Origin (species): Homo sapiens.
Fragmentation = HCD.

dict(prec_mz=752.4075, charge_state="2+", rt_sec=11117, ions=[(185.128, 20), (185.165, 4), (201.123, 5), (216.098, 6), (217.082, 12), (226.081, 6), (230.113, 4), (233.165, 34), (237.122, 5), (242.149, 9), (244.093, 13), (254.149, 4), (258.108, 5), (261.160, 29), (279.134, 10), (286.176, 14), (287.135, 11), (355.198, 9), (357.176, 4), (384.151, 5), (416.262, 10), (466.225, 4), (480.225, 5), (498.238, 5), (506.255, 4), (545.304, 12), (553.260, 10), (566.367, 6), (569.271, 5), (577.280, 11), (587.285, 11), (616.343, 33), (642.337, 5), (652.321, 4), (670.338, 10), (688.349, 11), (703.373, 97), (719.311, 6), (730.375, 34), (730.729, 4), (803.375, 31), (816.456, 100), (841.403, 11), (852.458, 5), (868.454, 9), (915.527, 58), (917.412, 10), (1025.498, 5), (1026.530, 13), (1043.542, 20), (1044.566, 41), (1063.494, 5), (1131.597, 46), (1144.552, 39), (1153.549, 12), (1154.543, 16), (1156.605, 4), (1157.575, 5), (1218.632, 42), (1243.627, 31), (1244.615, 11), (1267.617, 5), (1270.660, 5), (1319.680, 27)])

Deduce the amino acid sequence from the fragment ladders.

Precursor record: m/z 752.4075 | charge 2+ | neutral mass 1502.800 Da.

The y ladder begins at 19.018 (water plus a proton) and is read from the C-terminus:
y? 416.262: +397.244 = a stretch that the mass alone does not identify
y? 545.304: +129.042 = E
y? 616.343: +71.039 = A
y? 703.373: +87.030 = S
y? 816.456: +113.083 = L/I
y? 915.527: +99.071 = V
y? 1044.566: +129.039 = E
y? 1131.597: +87.031 = S
y? 1218.632: +87.035 = S
y? 1319.680: +101.048 = T
Between the last y ion and the whole peptide (MH+): 184.13 = tentatively A + L/I, order unknown

b ladder as read from the N-terminus, with a proton (1.007) as the base:
b2 185.128: +184.121 = tentatively A + L/I, order unknown
b3 286.176: +101.048 = T
b? 688.349: +402.173 = a stretch that the mass alone does not identify

Combined: (184.121 Da)TSSEVLSAE(397.244 Da). These steps give only the mass of each gap. I and L are not distinguished.

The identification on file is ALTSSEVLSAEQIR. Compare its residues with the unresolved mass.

Gap 184.121 -> AL (184.121)
Gap 397.244 -> QIR (397.244)
Its calculated mass is 1502.794 Da, and the precursor gives 1502.800.

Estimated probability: 99%
Fragment annotation: 816.456 -> y7 | 703.373 -> y6 | 915.527 -> y8 | 1131.597 -> y10 | 1218.632 -> y11 | 1044.566 -> y9 | 616.343 -> y5 | 1319.680 -> y12 | 185.128 -> b2 | 286.176 -> b3 | 545.304 -> y4 | 217.082 -> SE internal | 688.349 -> b7 | 416.262 -> y3 | 670.338 -> b7-18 | 355.198 -> b4-18 | 242.149 -> QI internal | 258.108 -> EQ internal | 201.123 -> LS internal | 230.113 -> EQ-28 internal